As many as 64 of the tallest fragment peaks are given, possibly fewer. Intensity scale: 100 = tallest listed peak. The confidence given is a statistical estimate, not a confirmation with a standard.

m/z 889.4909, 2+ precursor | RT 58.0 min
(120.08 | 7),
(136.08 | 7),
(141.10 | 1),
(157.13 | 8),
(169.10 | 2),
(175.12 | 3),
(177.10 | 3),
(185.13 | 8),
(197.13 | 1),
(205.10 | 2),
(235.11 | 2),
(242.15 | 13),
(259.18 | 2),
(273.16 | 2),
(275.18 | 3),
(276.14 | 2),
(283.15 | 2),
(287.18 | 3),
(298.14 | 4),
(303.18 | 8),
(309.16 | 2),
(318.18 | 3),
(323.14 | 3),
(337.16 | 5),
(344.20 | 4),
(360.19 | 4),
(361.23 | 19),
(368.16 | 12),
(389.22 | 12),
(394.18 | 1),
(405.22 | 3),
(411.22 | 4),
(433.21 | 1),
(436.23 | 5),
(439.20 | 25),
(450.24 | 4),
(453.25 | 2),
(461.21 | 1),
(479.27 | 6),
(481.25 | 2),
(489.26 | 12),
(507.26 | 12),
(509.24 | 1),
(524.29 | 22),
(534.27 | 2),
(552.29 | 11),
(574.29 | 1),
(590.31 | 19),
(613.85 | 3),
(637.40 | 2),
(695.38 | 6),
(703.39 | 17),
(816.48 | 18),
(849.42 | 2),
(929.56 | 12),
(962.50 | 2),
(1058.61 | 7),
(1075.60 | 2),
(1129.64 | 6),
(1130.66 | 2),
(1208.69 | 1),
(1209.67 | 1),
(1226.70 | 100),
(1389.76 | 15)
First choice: ALGFYPAEIILTWQR
Est. probability: 99%
Elemental formula: C86H128N20O21 | Calculated mass: 1776.9563 Da | Precursor error: +6.2 ppm | Explained intensity: 78% | From protein: HLA class I histocompatibility antigen, alpha chain G (HLA-G, P17693) | Neutral mass: 1776.967 Da | Order not shown by the fragments: A1-L2
Peak annotations: y1 = 175.12; y2 = 303.18; y3 = 489.26; y4 = 590.31; y5 = 703.39; y6 = 816.48; y7 = 929.56; y8 = 1058.61; y9 = 1129.64; y10 = 1226.70; y10(2+) = 613.85; y11 = 1389.76; y11(2+) = 695.38; b2 = 185.13; b3 = 242.15; b4 = 389.22; b5 = 552.29; b8 = 849.42; b9 = 962.50; y10-H2O = 1208.69; y10-NH3 = 1209.67; b5-H2O = 534.27; a2 = 157.13; a4 = 361.23; a5 = 524.29; internal PA-CO = 141.10; internal PA = 169.10; internal GF-CO = 177.10; internal GF = 205.10; internal PAE = 298.14; internal LGF = 318.18; internal GFY = 368.16; internal YPAE = 461.21; internal LGFY = 481.25; internal PAEIIL = 637.40; F immonium = 120.08; Y immonium = 136.08

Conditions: Sample species: Homo sapiens. Fragmentation type: HCD.